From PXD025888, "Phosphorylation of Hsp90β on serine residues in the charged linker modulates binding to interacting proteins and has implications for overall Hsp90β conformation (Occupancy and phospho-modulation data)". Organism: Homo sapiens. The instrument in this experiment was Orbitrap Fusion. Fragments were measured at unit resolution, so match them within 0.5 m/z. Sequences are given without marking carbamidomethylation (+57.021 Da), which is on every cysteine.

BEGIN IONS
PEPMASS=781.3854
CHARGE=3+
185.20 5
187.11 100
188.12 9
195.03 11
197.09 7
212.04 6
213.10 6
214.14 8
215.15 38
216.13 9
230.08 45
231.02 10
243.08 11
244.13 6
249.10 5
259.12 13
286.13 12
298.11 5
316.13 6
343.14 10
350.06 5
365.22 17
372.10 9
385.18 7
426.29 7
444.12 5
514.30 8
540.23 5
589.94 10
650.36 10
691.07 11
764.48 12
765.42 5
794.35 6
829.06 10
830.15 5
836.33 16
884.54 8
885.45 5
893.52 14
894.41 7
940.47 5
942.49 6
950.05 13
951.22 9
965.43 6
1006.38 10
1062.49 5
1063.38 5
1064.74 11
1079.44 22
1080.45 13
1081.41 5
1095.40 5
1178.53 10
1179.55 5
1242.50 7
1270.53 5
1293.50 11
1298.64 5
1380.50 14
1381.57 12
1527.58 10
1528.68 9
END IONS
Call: TITQIEEFSDVNEGEK(+8.01)EVMK(+8.01)
Posterior probability: 99%
Other candidates: none close
Modifications: a heavy SILAC label on K16 and a heavy SILAC label on K20
Chemical formula: C87[13C]12H160N20[15N]4O38S
Precursor error: +0.6 ppm
Intensity explained: 59%
From protein: Polycomb protein SUZ12 (SUZ12, Q15022)
Taxon: Homo sapiens
Peak labels: 187.11 is a2+, 197.09 is b2-H2O+, 215.15 is b2+, 286.13 is y2+, 298.11 is b3-H2O+, 316.13 is b3+, 385.18 is y3+, 444.12 is b4+, 514.30 is y4+, 589.94 is y10++, 650.36 is y5+, 691.07 is y12++, 764.48 is y13++, 829.06 is y14++, 836.33 is y7+, 884.54 is y15-H2O++, 893.52 is y15++, 950.05 is y16++, 965.43 is y8+, 1062.49 is y9-NH3+, 1064.74 is y18++, 1079.44 is y9+, 1080.45 is y9+ isotope, 1178.53 is y10+, 1179.55 is y10+ isotope, 1293.50 is y11+, 1380.50 is y12+, 1381.57 is y12+ isotope, 1527.58 is y13+, 1528.68 is y13+ isotope